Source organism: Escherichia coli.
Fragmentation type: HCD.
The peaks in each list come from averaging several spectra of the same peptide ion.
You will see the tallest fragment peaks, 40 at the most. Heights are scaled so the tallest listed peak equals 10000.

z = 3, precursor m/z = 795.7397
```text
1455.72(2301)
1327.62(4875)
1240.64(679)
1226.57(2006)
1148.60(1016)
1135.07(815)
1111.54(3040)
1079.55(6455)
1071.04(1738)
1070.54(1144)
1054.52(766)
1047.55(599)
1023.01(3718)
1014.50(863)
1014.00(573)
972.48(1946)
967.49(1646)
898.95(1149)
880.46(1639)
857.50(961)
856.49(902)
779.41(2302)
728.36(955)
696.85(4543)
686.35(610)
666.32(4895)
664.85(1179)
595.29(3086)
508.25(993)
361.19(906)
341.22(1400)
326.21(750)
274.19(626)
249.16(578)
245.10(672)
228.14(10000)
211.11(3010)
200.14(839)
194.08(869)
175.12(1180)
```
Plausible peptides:
- VQLTFNNLKTDGSSTLASFGER (almost certain)
PTMs: none
Theoretical neutral mass: 2384.1972 Da
Matched intensity: 83%
Bonds covered: 17 of 21
Protein: Protein YdgA (ydgA, P77804)
Ions assigned: 175.12 [y1+], 200.14 [a2+], 211.11 [b2-NH3+], 228.14 [b2+], 341.22 [b3+], 361.19 [y3+], 508.25 [y4+], 595.29 [y5+], 666.32 [y6+], 686.35 [b6-NH3+], 728.36 [y14++], 779.41 [y7+], 880.46 [y8+], 898.95 [y17++], 967.49 [y9+], 972.48 [y18++], 1014.00 [y19-H2O++], 1014.50 [y19-NH3++], 1023.01 [y19++], 1054.52 [y10+], 1070.54 [y20-H2O++], 1071.04 [y20-NH3++], 1079.55 [y20++], 1111.54 [y11+], 1135.07 [y21-NH3++], 1226.57 [y12+], 1327.62 [y13+], 1455.72 [y14+]